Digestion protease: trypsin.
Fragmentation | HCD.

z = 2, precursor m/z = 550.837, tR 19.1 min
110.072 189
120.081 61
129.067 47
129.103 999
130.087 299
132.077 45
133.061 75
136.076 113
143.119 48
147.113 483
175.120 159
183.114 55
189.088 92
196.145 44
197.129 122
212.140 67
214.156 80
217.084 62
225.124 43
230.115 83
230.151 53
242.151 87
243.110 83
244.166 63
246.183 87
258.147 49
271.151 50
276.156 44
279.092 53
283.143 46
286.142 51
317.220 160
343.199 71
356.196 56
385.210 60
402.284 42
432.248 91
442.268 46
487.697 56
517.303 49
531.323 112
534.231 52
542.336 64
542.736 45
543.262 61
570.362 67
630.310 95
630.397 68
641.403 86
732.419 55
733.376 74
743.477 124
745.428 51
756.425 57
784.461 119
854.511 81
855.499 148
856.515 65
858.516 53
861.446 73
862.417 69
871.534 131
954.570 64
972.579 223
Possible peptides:
#1 KTQLVVDAVK - 98%
Modified residues: none
Elemental formula: C49H89N13O15
Monoisotopic mass: 1099.6601 Da
Intensity explained: 54%
Precursor neutral mass: 1099.659 Da
Order not fixed by the main ion series: L4-V5
Annotation: y1 = 147.113; y2 = 246.183; y3 = 317.220; y4 = 432.248; y5 = 531.323; y7 = 743.477; y8 = 871.534; y9 = 972.579; b2 = 230.151; b5 = 570.362; b7 = 784.461; b8 = 855.499; b9 = 954.570; y1-H2O = 129.103; y1-NH3 = 130.087; y8-NH3 = 854.511; b2-H2O = 212.140; int VDA = 286.142; int TQL = 343.199; int VVDA = 385.210; int TQLV = 442.268
Probable co-eluting peptide: NQLIDDVRK, charge 2, m/z 550.81; its peaks: b2 = 243.110; b3 = 356.196; y3 = 402.284; y6 = 745.428; y7 = 858.516